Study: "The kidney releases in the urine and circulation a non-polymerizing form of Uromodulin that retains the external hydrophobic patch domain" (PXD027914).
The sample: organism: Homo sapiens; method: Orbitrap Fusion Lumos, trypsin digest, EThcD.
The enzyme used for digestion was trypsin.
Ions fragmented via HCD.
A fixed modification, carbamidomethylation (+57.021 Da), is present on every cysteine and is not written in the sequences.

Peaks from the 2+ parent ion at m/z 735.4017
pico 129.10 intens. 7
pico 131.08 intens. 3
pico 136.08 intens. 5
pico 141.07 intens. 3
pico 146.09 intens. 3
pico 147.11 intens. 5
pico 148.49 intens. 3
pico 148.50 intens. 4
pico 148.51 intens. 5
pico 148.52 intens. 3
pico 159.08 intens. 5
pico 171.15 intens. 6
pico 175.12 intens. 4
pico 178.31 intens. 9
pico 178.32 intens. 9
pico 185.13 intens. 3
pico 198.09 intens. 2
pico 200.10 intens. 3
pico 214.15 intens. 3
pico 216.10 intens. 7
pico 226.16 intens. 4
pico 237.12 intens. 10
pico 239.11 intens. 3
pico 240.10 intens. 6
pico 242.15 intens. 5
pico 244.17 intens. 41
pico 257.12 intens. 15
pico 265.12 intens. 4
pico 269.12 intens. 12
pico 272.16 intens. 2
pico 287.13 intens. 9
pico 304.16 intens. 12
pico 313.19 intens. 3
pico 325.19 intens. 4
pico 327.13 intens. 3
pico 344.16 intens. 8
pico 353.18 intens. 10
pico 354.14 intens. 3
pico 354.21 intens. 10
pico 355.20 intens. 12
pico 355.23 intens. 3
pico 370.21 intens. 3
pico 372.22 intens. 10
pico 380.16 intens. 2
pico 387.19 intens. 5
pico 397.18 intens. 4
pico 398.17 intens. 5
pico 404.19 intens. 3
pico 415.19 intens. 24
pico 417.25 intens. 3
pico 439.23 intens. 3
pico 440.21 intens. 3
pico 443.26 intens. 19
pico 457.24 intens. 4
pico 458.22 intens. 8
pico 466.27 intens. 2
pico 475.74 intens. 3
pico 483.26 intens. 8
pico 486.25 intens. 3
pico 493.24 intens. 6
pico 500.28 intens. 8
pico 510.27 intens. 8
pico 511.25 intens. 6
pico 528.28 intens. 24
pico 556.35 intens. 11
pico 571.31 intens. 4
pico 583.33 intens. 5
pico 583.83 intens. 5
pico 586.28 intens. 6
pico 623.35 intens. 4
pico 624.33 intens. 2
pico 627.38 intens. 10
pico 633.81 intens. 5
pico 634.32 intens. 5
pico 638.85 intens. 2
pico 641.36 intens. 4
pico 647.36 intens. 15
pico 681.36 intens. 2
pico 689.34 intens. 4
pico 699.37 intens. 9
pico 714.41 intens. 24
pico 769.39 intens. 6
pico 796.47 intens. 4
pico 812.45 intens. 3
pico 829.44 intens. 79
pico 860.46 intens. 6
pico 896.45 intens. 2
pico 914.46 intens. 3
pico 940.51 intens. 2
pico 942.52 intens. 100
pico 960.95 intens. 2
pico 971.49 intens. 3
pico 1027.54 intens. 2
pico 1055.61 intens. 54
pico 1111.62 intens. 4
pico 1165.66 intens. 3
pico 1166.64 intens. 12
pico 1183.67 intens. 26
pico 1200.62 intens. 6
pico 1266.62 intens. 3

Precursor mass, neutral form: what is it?
Result 1468.789 Da; calc: (m/z − 1.00728) × 2.

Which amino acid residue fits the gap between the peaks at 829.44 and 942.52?
The peaks are 113.08 apart, matching leucine or isoleucine (L/I) with residue mass 113.08.

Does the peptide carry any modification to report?
No modification to report.

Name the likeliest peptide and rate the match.
1. ASQQLIDSALAQPK - 99%

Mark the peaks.
y1-H2O+ 129.10 | a2+ 131.08 | b2-H2O+ 141.07 | y1+ 147.11 | b2+ 159.08 | internal AL 185.13 | internal SQ-H2O 198.09 | internal AQ 200.10 | internal QL-CO 214.15 | internal SQ 216.10 | y2-H2O+ 226.16 | internal QL 242.15 | y2+ 244.17 | internal QQ 257.12 | b3-H2O+ 269.12 | internal SAL 272.16 | b3+ 287.13 | internal LAQ 313.19 | internal SQQ 344.16 | y3-H2O+ 354.21 | y3-NH3+ 355.20 | internal QLI 355.23 | internal QQL 370.21 | y3+ 372.22 | internal IDSA 387.19 | b4-H2O+ 397.18 | b4-NH3+ 398.17 | b4+ 415.19 | y4+ 443.26 | internal SQQL 457.24 | a5+ 500.28 | b5-H2O+ 510.27 | b5-NH3+ 511.25 | b5+ 528.28 | y5+ 556.35 | y11-H2O++ 583.33 | y11-H2O++ isotope 583.83 | b6-H2O+ 623.35 | b6-NH3+ 624.33 | y6+ 627.38 | b6+ 641.36 | y12-H2O++ 647.36 | y7+ 714.41 | y8+ 829.44 | b9-H2O+ 896.45 | b9+ 914.46 | y9+ 942.52 | b10+ 1027.54 | y10+ 1055.61 | y11-H2O+ 1165.66 | y11-NH3+ 1166.64 | y11+ 1183.67